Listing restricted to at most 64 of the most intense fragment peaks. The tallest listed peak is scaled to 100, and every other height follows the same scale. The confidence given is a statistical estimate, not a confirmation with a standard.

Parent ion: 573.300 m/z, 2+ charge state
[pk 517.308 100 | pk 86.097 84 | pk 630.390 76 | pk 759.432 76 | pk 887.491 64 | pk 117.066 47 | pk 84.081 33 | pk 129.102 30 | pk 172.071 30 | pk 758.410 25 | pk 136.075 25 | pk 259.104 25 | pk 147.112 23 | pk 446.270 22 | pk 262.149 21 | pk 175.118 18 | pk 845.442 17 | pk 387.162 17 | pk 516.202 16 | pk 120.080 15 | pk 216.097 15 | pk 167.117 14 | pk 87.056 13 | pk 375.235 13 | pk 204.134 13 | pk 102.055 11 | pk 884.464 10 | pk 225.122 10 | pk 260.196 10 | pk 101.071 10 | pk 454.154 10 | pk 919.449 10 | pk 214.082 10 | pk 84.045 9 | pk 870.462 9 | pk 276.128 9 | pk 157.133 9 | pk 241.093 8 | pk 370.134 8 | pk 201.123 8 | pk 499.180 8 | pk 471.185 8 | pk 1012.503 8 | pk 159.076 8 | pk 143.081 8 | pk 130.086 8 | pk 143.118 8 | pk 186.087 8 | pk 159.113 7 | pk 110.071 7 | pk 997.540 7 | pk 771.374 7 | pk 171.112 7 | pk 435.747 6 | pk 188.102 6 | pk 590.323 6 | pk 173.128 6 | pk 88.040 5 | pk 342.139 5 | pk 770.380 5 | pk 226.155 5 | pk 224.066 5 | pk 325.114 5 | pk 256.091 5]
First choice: [+57.0215]-SNQEIAALSR
Match probability: 0.70
Interpreted peaks:
[pk 517.308 100 "y5" | pk 86.097 84 "imm. L/I" | pk 630.390 76 "y6" | pk 759.432 76 "y7" | pk 887.491 64 "y8" | pk 117.066 47 "a1" | pk 84.081 33 "unassigned" | pk 129.102 30 "unassigned" | pk 172.071 30 "unassigned" | pk 758.410 25 "unassigned" | pk 136.075 25 "unassigned" | pk 259.104 25 "b2" | pk 147.112 23 "unassigned" | pk 446.270 22 "y4" | pk 262.149 21 "y2" | pk 175.118 18 "y1" | pk 845.442 17 "unassigned" | pk 387.162 17 "b3" | pk 516.202 16 "b4" | pk 120.080 15 "unassigned" | pk 216.097 15 "unassigned" | pk 167.117 14 "unassigned" | pk 87.056 13 "imm. N" | pk 375.235 13 "y3" | pk 204.134 13 "unassigned" | pk 102.055 11 "imm. E" | pk 884.464 10 "unassigned" | pk 225.122 10 "unassigned" | pk 260.196 10 "unassigned" | pk 101.071 10 "imm. Q" | pk 454.154 10 "unassigned" | pk 919.449 10 "unassigned" | pk 214.082 10 "unassigned" | pk 84.045 9 "imm. E-H2O" | pk 870.462 9 "y8-NH3" | pk 276.128 9 "unassigned" | pk 157.133 9 "unassigned" | pk 241.093 8 "b2-H2O" | pk 370.134 8 "b3-NH3" | pk 201.123 8 "internal LS" | pk 499.180 8 "b4-NH3" | pk 471.185 8 "unassigned" | pk 1012.503 8 "unassigned" | pk 159.076 8 "unassigned" | pk 143.081 8 "internal AA" | pk 130.086 8 "unassigned" | pk 143.118 8 "unassigned" | pk 186.087 8 "unassigned" | pk 159.113 7 "unassigned" | pk 110.071 7 "unassigned" | pk 997.540 7 "unassigned" | pk 771.374 7 "unassigned" | pk 171.112 7 "unassigned" | pk 435.747 6 "unassigned" | pk 188.102 6 "unassigned" | pk 590.323 6 "unassigned" | pk 173.128 6 "internal LS-CO" | pk 88.040 5 "unassigned" | pk 342.139 5 "unassigned" | pk 770.380 5 "unassigned" | pk 226.155 5 "unassigned" | pk 224.066 5 "unassigned" | pk 325.114 5 "unassigned" | pk 256.091 5 "unassigned"]

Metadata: The sample is from Flavobacterium johnsoniae. The sample: strain: CJ1827 (streptomycin-resistant derivative of ATCC 17061); material: cell lysate; medium: Casitone Yeast Extract (CYE); extract: anti-GFP co-immunoprecipitation after DSSO cross-linking. The digestion used trypsin. Note that the instrument was Q Exactive Plus. Note that fragments of known charge are reported as if singly charged.